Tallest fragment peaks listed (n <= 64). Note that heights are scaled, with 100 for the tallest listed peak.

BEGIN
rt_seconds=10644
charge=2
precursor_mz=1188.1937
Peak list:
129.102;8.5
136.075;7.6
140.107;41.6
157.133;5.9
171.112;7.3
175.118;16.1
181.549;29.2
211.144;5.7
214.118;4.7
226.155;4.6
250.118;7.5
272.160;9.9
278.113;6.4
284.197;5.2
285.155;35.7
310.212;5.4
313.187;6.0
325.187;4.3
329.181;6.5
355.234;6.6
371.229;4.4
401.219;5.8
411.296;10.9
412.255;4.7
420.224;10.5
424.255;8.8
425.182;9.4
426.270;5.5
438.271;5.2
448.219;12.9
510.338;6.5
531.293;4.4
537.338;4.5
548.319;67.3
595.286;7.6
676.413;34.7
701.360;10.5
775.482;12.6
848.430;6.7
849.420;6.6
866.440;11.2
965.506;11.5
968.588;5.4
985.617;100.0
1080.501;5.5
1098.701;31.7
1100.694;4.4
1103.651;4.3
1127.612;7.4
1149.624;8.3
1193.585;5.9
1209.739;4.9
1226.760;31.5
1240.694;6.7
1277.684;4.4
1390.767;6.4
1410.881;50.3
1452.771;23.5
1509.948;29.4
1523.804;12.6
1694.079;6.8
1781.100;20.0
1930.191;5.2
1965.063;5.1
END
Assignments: y1+ 175.12 | y4+ 548.32 | y5+ 676.41 | y6+ 775.48 | y8+ 985.62 | y9+ 1098.70 | y10+ 1226.76 | y11+ 1410.88 | y12+ 1509.95 | y13+ 1694.08 | y14+ 1781.10 | b2+ 171.11 | b3+ 285.16 | b4+ 448.22 | b5+ 595.29 | b7+ 866.44 | b8+ 965.51 | b9+ 1149.62 | b10+ 1277.68 | b11+ 1390.77 | y4-NH3+ 531.29 | y8-NH3+ 968.59 | y10-NH3+ 1209.74 | b7-H2O+ 848.43 | b7-NH3+ 849.42 | a4+ 420.22 | internal LP 211.14 | internal VN 214.12 | internal KP 226.16 | internal NY-CO 250.12 | internal SK[Propionyl] 272.16 | internal NY 278.11 | internal K[Propionyl]V 284.20 | internal PLV 310.21 | internal K[Propionyl]Q 313.19 | internal SK[Propionyl]V 371.23 | internal VK[Propionyl]Q 412.26 | internal NYF 425.18 | internal K[Propionyl]QL 426.27 | immonium Y 136.08
Ranked matches: {"AVNYFSK[Propionyl]VK[Propionyl]QLPLVKPYLR": 0.90}
Molecular formula: C115H183N27O27
Monoisotopic mass: 2374.3777 Da
Error: -2.0 ppm
Intensity explained: 73%
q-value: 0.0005
Source protein: Clathrin heavy chain 1 (CLTC, Q00610)
Location: 1435-1453
Species: Homo sapiens

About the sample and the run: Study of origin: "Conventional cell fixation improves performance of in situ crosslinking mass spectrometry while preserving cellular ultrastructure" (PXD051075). Organisms in this study: Escherichia coli and Homo sapiens. Digested with trypsin. Spectra from Orbitrap Eclipse, fragmentation method HCD.